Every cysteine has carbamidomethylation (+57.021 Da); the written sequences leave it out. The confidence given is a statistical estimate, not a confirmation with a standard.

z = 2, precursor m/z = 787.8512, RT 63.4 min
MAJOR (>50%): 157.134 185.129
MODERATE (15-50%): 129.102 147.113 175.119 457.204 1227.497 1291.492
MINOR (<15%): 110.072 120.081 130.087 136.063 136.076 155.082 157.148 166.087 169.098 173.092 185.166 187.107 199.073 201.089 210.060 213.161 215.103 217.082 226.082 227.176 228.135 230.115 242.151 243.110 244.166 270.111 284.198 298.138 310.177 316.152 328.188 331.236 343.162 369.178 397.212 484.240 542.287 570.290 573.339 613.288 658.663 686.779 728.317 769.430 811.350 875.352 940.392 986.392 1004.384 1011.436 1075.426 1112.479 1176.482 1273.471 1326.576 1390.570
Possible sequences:
1. AIVDTAEM[+15.9949]DESSYK | almost certain, 99%
Modifications: oxidation on M8
Elemental formula: C65H103N15O28S
Theoretical neutral mass: 1573.6818 Da
From protein: Saposin B-type domain-containing protein (CELE_F30A10.14, A5Z2U9)
Order not fixed by the main ion series: A1-I2
Identified fragments: 129.102 = y1-H2O, 130.087 = y1-NH3, 136.076 = immonium Y, 147.113 = y1, 155.082 = int(TA-H2O), 157.134 = a2, 173.092 = int(TA), 185.129 = b2, 185.166 = int(IV-CO), 187.107 = int(VD-CO), 199.073 = int(DT-H2O), 201.089 = int(AE), 213.161 = int(IV), 215.103 = int(VD), 217.082 = int(DT), 284.198 = b3, 298.138 = int(VDT-H2O), 310.177 = y2, 316.152 = int(VDT), 328.188 = int(IVD), 397.212 = y3, 484.240 = y4, 613.288 = y5, 686.779 = y12-H2O^2, 728.317 = y6, 811.350 = y7-CH4SO, 875.352 = y7, 940.392 = y8-CH4SO, 986.392 = y8-H2O, 1004.384 = y8, 1075.426 = y9, 1112.479 = y10-CH4SO, 1176.482 = y10, 1227.497 = y11-CH4SO, 1273.471 = y11-H2O, 1291.492 = y11, 1326.576 = y12-CH4SO, 1390.570 = y12

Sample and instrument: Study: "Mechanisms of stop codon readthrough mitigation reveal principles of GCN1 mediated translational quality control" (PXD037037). The study covers Caenorhabditis elegans and Homo sapiens. Digest: trypsin. These are HCD spectra acquired on Q Exactive HF.